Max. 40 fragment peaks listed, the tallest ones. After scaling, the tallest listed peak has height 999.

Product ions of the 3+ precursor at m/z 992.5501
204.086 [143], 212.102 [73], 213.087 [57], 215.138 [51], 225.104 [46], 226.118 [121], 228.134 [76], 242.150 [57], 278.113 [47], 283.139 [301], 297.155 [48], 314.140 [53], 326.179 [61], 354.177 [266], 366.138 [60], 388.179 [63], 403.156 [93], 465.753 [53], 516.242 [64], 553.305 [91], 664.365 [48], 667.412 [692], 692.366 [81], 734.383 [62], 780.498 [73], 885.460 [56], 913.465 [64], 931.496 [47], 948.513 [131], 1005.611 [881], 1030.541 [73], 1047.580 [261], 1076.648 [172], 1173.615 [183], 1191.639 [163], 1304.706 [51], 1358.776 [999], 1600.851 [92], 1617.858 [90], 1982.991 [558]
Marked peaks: 212.102 = b2+; 215.138 = TL internal; 226.118 = GAP internal; 242.150 = GIA internal; 283.139 = PGQ internal; 297.155 = QAP internal; 354.177 = APGQ internal; 667.412 = y7+; 734.383 = b8+; 780.498 = y8+; 948.513 = b10+; 1005.611 = y11+; 1047.580 = b11+; 1076.648 = y12+; 1173.615 = b13-H2O+; 1191.639 = b13+; 1304.706 = b14+; 1358.776 = y15+; 1617.858 = b19+
Suggested sequence: [Carbamidomethyl]-GPPPSGIATLVSGIAGGGAPGQAPGALPGPGLVK (prob. 35%)
Neutral mass: 2974.628 Da

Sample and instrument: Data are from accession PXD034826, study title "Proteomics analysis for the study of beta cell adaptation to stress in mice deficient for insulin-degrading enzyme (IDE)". The specimen is from Mus musculus. Proteins were digested with trypsin. These spectra were measured on timsTOF. Charge deconvolution was applied to those fragments whose charge was readable.